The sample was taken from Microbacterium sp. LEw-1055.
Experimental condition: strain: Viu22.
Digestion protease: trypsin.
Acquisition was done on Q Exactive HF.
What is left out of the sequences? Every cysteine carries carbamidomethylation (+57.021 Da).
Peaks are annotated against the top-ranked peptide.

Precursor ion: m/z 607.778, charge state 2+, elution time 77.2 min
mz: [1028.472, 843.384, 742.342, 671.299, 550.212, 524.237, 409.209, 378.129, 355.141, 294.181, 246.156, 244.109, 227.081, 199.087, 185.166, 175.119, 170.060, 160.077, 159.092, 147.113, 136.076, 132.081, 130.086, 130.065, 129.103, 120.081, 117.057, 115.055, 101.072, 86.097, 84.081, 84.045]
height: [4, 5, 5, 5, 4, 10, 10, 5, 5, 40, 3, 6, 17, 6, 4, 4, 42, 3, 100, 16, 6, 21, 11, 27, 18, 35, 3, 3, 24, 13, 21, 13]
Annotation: y(1) +K at 147.113, y(2) +F at 294.181, y(3) +D at 409.209, y(4) +D at 524.237, y(5) +F at 671.299, y(6) +A at 742.342, y(7) +T at 843.384, y(9) +GQ at 1028.472, b(2) +WG at 244.109, y(1)-H2O at 129.103, y(1)-NH3 at 130.086, b(3)-NH3 at 355.141, internal-FDD at 378.129, imm(Q-NH3) at 84.045, imm(K-NH3) at 84.081, imm(Q) at 101.072, imm(F) at 120.081, imm(W) at 159.092
What it could be:
#1 WGQTAFDDFK - very strong, 99%
Modified residues: none
Chemical formula: C57H75N13O17
Monoisotopic mass: 1213.5404 Da
Share of listed intensity explained: 68%